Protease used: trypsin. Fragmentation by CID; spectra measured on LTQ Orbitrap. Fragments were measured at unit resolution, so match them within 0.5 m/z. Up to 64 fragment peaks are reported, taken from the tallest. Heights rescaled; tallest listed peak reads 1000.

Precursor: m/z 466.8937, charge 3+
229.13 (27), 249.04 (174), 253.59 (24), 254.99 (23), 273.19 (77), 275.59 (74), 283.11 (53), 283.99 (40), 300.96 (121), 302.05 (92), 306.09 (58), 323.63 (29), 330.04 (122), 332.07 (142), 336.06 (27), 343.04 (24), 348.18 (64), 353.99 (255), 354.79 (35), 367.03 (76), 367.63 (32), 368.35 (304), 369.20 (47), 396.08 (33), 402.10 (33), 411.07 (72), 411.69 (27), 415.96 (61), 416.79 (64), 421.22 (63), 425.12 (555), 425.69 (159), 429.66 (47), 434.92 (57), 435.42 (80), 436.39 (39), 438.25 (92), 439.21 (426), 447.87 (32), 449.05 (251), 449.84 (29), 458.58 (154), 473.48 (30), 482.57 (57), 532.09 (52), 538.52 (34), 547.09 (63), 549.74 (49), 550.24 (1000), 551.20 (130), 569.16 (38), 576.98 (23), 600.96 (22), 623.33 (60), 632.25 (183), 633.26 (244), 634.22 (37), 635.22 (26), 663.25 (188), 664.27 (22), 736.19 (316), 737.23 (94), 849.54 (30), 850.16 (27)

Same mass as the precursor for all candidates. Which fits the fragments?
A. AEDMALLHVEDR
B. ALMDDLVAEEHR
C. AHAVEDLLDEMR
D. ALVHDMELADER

Answer C: AHAVEDLLDEMR. Matched b and y ions by option: 1 for A, 1 for B, 14 for C and 5 for D.

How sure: 0.99
Fragment ions: y2 306.09 | y5++ 332.07 | b7++ 368.35 | b8++ 425.12 | y4 550.24 | y4 13C 551.20 | b6 623.33 | y5 663.25 | b7 736.19 | b7 13C 737.23 | b8 849.54